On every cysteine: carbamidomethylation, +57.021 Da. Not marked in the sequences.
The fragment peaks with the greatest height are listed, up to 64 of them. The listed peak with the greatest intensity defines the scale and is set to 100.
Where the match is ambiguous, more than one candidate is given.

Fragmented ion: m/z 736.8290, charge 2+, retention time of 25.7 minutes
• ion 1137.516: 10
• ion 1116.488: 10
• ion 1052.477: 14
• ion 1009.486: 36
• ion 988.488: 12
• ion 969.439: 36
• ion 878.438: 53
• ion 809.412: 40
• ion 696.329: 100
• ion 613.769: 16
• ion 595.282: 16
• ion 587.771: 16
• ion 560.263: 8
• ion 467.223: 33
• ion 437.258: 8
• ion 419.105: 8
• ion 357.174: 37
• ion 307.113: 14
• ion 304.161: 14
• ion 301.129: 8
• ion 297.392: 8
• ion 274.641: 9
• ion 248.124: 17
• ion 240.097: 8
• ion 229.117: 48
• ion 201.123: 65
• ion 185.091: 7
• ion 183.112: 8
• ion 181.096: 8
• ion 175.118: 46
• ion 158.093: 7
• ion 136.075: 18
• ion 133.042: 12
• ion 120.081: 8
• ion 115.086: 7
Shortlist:
1. VEQM(ox)CITQYER | 0.99
Mods: oxidation on M4; Calculated monoisotopic mass: 1471.6436 Da; Precursor error: -0.1 ppm; Matched intensity: 67%; Bonds covered: 9 of 10; Protein match: Major prion protein (PRNP, P04156); Position in protein: 210-220; Neutral mass: 1471.643 Da
Ion assignments: 175.118 [y1]; 304.161 [y2]; 467.223 [y3]; 595.282 [y4]; 696.329 [y5]; 809.412 [y6]; 969.439 [y7]; 1116.488 [y8]; 229.117 [b2]; 357.174 [b3]; 158.093 [y1-NH3]; 1052.477 [y8-CH4SO]; 613.769 [y9-H2O++]; 201.123 [a2]; 133.042 [immonium C(cam)]; 136.075 [immonium Y]

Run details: Source species: Homo sapiens. Fragmentation was done with HCD.